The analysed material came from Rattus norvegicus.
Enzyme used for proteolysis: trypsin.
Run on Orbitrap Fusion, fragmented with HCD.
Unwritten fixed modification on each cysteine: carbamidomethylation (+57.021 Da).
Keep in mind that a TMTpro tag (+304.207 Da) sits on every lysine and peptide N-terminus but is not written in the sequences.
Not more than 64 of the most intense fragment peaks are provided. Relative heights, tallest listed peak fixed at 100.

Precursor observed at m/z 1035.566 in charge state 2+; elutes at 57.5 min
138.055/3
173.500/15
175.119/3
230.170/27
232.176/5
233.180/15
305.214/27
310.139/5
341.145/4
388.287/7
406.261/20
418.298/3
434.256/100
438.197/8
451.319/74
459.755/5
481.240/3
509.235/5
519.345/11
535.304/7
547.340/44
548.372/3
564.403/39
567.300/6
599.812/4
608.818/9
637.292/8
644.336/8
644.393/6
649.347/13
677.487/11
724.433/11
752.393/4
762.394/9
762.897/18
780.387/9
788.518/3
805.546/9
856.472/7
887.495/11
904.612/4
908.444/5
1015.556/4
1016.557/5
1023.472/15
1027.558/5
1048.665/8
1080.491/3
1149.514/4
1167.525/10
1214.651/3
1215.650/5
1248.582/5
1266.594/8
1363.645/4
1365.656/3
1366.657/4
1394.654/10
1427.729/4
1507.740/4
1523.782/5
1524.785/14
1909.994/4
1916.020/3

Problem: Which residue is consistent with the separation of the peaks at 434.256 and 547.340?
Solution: The separation is 113.084, consistent with leucine or isoleucine (L/I) at residue mass 113.084.

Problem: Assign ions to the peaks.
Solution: 451.319 (y1 +K); 564.403 (y2 +I); 724.433 (y3 +C); 887.495 (y4 +Y); 1015.556 (y5 +Q); 1214.651 (y7 +QA); 1523.782 (y10 +PPD); 762.394 (y10++); 434.256 (b1 +E); 547.340 (b2 +L); 644.393 (b3 +P); 856.472 (b5 +PD); 406.261 (a1); 519.345 (a2); 310.139 (internal-PPD); 341.145 (internal-PDQ); 438.197 (internal-PPDQ); 509.235 (internal-PPDQA); 637.292 (internal-PPDQAQ); 305.214 (cleaved tag); 1016.557 (y5 isotope)

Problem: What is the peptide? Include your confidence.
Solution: ELPPDQAQYCIK
P(correct): 99%

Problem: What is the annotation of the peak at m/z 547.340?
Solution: Peak m/z 547.340 -> b2: the first 2 residues (EL), charge 1+.